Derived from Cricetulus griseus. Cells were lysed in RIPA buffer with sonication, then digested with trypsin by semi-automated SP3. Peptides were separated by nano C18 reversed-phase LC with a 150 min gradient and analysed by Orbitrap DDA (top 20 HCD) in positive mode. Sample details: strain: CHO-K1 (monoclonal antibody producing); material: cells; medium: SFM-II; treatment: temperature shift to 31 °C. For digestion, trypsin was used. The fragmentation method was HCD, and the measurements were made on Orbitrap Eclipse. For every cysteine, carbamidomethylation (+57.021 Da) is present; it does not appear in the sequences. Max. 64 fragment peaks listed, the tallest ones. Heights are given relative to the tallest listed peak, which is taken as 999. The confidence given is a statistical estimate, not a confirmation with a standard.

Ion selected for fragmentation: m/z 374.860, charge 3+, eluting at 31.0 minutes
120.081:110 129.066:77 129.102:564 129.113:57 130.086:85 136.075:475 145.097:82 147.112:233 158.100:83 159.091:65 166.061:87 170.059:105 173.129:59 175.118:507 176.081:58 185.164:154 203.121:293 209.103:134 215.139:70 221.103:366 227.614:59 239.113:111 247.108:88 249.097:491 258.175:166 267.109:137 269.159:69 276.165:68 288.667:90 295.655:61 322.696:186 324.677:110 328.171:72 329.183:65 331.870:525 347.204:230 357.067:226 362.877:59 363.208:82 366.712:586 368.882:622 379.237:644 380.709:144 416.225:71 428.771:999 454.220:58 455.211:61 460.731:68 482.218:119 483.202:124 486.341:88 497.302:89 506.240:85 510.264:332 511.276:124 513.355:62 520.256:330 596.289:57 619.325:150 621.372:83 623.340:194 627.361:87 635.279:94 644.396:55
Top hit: QYAHIYATR (0.99)
Elemental formula: C51H75N15O14
Calculated monoisotopic mass: 1121.5618 Da
Share of listed intensity explained: 17%
Bonds covered: 6 of 8
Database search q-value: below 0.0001
Protein's organism: Cricetulus griseus
Precursor neutral mass: 1121.558 Da
Peak annotations: imm. R (129.11), imm. Y (136.08), y1 (175.12), y2 (276.17), y3 (347.20), y6++ (380.71), y7++ (416.23), b4-H2O (482.22), y4 (510.26)